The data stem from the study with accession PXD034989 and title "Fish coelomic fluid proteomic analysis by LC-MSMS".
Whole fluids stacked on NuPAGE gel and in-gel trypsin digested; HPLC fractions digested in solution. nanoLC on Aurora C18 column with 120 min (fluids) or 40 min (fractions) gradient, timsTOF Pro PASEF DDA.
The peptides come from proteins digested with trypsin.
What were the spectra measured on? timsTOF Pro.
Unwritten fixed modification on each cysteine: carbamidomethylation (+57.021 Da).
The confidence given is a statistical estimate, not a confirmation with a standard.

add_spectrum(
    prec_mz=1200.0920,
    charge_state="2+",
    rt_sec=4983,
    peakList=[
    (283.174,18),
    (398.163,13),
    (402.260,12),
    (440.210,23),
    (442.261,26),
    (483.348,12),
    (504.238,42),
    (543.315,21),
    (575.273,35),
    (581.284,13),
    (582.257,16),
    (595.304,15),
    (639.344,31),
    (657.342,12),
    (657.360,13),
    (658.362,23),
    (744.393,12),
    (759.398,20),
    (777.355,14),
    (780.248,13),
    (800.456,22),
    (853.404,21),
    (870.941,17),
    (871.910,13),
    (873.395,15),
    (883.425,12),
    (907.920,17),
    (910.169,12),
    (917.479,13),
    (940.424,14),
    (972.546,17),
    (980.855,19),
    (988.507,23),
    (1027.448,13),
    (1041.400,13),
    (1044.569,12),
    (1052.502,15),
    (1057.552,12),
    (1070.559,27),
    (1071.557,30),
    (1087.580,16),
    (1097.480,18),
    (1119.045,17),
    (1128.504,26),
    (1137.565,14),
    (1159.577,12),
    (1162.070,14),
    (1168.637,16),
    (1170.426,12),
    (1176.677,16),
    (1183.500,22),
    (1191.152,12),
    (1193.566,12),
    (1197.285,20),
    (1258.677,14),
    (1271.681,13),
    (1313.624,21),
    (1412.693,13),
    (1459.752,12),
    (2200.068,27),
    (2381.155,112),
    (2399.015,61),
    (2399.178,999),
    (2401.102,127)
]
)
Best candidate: LSQLTNPYAVALTSYAMANENK, 99%
Modifications: none; Molecular formula: C105H167N27O35S; Matched intensity: 59%; Bonds covered: 12 of 21; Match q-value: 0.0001; Protein match: Complement C3-H2 (Q9YIA8); Location: 1162-1183; Neutral mass: 2398.169 Da; Residues the ladder does not order: L1-L4, P7-Y8, A11-L12, A16-M17, N19-K22
Fragment annotation: y4 (504.238), y5 (575.273), y7 (777.355), y8 (940.424), y9 (1027.448), y10 (1128.504), y16++ (871.910), b4 (442.261), b5 (543.315), b6 (657.360), b8 (917.479), b9 (988.507), b10 (1087.580), b12 (1271.681), b14 (1459.752), b6-H2O (639.344), b10-NH3 (1070.559), parent (2399.178), b10-NH3 isotope (1071.557)